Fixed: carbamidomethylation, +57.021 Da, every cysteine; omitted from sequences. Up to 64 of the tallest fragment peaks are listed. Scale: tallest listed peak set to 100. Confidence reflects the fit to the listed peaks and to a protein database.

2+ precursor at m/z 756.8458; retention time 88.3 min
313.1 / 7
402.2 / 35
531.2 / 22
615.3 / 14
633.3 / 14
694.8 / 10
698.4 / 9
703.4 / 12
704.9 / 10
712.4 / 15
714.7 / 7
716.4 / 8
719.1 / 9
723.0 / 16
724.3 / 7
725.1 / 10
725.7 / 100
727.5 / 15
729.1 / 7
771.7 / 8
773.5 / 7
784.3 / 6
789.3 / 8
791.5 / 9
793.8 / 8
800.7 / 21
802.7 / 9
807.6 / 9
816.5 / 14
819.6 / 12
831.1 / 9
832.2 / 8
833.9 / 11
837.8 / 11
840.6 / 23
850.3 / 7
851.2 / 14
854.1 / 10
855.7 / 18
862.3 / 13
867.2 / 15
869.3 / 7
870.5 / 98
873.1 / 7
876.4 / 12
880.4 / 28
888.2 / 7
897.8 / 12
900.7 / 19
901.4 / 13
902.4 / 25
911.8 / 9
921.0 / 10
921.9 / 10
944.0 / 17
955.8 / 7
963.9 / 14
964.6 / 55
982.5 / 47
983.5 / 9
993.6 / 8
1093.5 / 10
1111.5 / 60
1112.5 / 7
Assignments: 402.2: y4+; 531.2: y5+; 615.3: b5-H2O+; 633.3: b5+; 862.3: y8-H2O+; 880.4: y8+; 982.5: b8+; 983.5: b8+ iso1; 993.6: y9+; 1093.5: b9-H2O+; 1111.5: b9+; 1112.5: b9+ iso1
Proposed sequence: (ac)-DKSFIEGYEPSQA 0.80
Measured neutral mass: 1511.677 Da

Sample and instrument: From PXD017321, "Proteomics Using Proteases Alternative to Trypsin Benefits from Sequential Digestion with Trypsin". The sample under study is from Schizosaccharomyces pombe OY26. The sample: strain: oy26; material: whole cell lysate; extract: in-gel digest with AspN. Digestion protease: Asp-N. The measurements used LTQ Orbitrap Elite as the mass spectrometer and CID for fragmentation. Expect fragment mass errors of up to 0.5 m/z.